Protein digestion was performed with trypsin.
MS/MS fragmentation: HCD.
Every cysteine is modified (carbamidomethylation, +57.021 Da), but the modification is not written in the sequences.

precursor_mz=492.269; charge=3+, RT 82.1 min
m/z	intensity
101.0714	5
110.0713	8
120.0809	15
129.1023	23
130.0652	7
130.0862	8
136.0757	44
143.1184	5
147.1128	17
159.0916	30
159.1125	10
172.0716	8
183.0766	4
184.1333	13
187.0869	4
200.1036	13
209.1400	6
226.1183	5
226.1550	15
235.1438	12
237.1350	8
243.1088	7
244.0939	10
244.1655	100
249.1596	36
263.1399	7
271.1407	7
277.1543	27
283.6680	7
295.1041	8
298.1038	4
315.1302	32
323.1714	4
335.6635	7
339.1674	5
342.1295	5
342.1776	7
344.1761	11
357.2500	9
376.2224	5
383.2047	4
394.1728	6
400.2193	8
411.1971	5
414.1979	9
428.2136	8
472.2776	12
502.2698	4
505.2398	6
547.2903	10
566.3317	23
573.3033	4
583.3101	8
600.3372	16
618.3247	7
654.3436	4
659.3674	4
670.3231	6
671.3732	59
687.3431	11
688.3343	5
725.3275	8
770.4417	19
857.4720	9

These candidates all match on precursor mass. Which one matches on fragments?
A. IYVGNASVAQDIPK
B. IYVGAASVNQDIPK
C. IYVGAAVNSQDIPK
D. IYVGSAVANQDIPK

Option: A; peptide: IYVGNASVAQDIPK.

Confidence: confident, 99%
Identified fragments: 101.07 -> Q immonium | 129.10 -> y1-H2O | 130.09 -> y1-NH3 | 136.08 -> Y immonium | 147.11 -> y1 | 172.07 -> internal GN | 200.10 -> internal AQ | 226.16 -> y2-H2O | 235.14 -> internal YV-CO | 243.11 -> internal GNA | 244.09 -> internal QD | 244.17 -> y2 | 249.16 -> a2 | 263.14 -> internal YV | 271.14 -> internal VGN | 277.15 -> b2 | 315.13 -> internal AQD | 342.18 -> internal VGNA | 357.25 -> y3 | 376.22 -> b3 | 400.22 -> y12^3+ | 414.20 -> internal VAQD | 428.21 -> internal AQDI | 472.28 -> y4 | 547.29 -> b5 | 583.31 -> y5-NH3 | 600.34 -> y5 | 618.32 -> b6 | 654.34 -> y6-NH3 | 671.37 -> y6 | 687.34 -> b7-H2O | 688.33 -> b7-NH3 | 770.44 -> y7 | 857.47 -> y8